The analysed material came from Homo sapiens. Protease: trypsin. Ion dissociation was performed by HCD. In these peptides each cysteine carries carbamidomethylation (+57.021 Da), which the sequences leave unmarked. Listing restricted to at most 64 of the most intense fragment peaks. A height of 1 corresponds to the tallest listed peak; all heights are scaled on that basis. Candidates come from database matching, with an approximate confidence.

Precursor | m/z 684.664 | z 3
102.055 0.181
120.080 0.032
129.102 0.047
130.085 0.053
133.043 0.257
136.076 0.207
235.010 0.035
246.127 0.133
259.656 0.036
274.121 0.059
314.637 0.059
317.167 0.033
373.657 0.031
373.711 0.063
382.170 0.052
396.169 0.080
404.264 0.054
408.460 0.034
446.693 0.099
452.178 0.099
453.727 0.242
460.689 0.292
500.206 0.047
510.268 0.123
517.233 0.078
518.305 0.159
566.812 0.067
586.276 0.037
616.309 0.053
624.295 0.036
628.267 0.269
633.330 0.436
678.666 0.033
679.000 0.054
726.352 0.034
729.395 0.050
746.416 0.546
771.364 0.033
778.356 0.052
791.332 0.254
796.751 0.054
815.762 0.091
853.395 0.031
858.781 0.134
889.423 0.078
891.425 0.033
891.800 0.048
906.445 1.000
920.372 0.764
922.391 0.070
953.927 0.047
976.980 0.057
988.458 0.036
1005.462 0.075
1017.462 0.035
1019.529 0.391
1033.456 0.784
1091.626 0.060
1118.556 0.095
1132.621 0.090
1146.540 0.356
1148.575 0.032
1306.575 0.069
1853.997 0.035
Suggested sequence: (ac)-ADRDQYELLCLDNTRK
Probability: 0.99
Chemical formula: C85H138N26O31S
Calculated mass: 2050.9742 Da
Share of listed intensity explained: 85%
Protein: Serotransferrin (TF, P02787)
Location: 237-252
Species: Homo sapiens
Neutral mass: 2050.970 Da
Order not fixed by the main ion series: A1-D4, T14-K16
Fragment annotation: immonium E at 102.055; y1-H2O at 129.102; y1-NH3 at 130.085; immonium C(cam) at 133.043; immonium Y at 136.076; int(LC-CO) at 246.127; y4^2 at 259.656; int(LC) at 274.121; b5^2 at 314.637; y5^2 at 317.167; y6^2 at 373.711; b6^2 at 396.169; y3 at 404.264; b7-NH3^2 at 452.178; y7^2 at 453.727; b7^2 at 460.689; b4 at 500.206; y8^2 at 510.268; b8^2 at 517.233; y4 at 518.305; y9^2 at 566.812; y5-NH3 at 616.309; b5 at 628.267; y5 at 633.330; precursor-H2O^3 at 678.666; precursor-H2O^3 isotope at 679.000; y6-NH3 at 729.395; y6 at 746.416; b6 at 791.332; y7-NH3 at 889.423; y7 at 906.445; b7 at 920.372; a8 at 1005.462; y8 at 1019.529; b8 at 1033.456; y9 at 1132.621; b9 at 1146.540; b10 at 1306.575